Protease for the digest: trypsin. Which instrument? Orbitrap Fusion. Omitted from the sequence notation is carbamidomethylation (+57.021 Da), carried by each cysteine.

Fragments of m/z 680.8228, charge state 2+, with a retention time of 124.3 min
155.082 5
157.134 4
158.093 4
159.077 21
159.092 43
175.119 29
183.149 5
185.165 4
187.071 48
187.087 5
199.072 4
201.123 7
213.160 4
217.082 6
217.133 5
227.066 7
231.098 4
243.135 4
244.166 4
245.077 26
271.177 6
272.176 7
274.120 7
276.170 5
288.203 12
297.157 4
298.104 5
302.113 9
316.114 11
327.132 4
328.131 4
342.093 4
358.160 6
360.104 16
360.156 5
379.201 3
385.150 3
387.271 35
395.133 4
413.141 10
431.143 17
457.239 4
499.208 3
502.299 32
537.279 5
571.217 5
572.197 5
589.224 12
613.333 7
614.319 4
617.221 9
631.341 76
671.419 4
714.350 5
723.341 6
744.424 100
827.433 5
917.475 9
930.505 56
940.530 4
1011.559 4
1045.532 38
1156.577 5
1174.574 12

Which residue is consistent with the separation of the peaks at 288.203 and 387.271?
A residue mass of 99.068, that of valine (V), matches the observed gap of 99.068.

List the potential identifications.
ADEDWLEDVLR 99%

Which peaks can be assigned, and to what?
175.119 (y1), 288.203 (y2), 387.271 (y3), 502.299 (y4), 631.341 (y5), 744.424 (y6), 930.505 (y7), 1045.532 (y8), 1174.574 (y9), 187.071 (b2), 316.114 (b3), 431.143 (b4), 617.221 (b5), 158.093 (y1-NH3), 271.177 (y2-NH3), 613.333 (y5-H2O), 614.319 (y5-NH3), 457.239 (y7-NH3++), 298.104 (b3-H2O), 159.077 (a2), 589.224 (a5), 185.165 (internal VL-CO), 213.160 (internal VL), 217.082 (internal DE-CO), 227.066 (internal DE-H2O), 243.135 (internal LE), 245.077 (internal DE), 274.120 (internal DW-CO), 302.113 (internal DW), 342.093 (internal DED-H2O), 358.160 (internal LED), 360.104 (internal DED), 159.092 (imm. W)

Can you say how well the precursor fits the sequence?
The mass error is +0.3 ppm, as the calculated m/z is 680.8226.

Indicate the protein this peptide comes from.
Peptidyl-tRNA hydrolase (pth, Q5LV91, Ruegeria pomeroyi), residues 152 to 162.

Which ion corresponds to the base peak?
You are looking at y6 at m/z 744.424, which corresponds to the last 6 residues (LEDVLR), charge 1+.

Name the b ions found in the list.
b2, b3, b4 and b5.